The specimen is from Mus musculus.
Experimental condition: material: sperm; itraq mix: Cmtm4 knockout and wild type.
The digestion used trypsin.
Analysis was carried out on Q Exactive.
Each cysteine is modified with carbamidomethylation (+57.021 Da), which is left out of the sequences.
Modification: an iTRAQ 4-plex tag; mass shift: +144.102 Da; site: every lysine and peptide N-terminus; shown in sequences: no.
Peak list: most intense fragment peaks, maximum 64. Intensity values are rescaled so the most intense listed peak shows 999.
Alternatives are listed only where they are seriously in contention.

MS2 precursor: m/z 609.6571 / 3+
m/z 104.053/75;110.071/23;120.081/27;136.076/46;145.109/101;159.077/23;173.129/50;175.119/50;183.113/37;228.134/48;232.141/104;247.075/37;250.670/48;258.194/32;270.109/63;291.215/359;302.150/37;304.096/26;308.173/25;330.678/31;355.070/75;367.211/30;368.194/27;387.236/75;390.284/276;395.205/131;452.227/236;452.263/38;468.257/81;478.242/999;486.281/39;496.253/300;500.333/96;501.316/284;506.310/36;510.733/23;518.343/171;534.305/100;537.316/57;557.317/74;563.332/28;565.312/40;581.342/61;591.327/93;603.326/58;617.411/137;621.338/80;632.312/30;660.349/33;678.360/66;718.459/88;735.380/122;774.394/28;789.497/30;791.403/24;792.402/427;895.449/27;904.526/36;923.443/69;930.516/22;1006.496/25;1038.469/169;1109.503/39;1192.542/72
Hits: {"LEFSGGGMDATVQVK": "99%"}
Elemental formula: C74[13C]6H131N19[15N]2O25S
Calculated monoisotopic mass: 1825.9488 Da
Mass error: +0.4 ppm
Intensity explained: 52%
Source protein: Testis-expressed protein 101 (Tex101, Q9JMI7)
Residues: 170-184
Observed mass: 1825.949 Da
Residues whose order the peaks leave open: none
Peak labels: 104.053 (immonium M), 120.081 (immonium F), 145.109 (cleaved tag), 228.134 (internal VQ), 247.075 (internal MD), 258.194 (b1+), 291.215 (y1+), 304.096 (internal GMD), 387.236 (b2+), 390.284 (y2+), 500.333 (y3-H2O+), 501.316 (y3-NH3+), 506.310 (a3+), 518.343 (y3+), 534.305 (b3+), 603.326 (b4-H2O+), 617.411 (y4+), 621.338 (b4+), 660.349 (b5-H2O+), 678.360 (b5+), 718.459 (y5+), 735.380 (b6+), 774.394 (b7-H2O+), 789.497 (y6+), 792.402 (b7+), 895.449 (a8+), 904.526 (y7+), 923.443 (b8+), 1038.469 (b9+), 1109.503 (b10+), 1192.542 (b11-H2O+)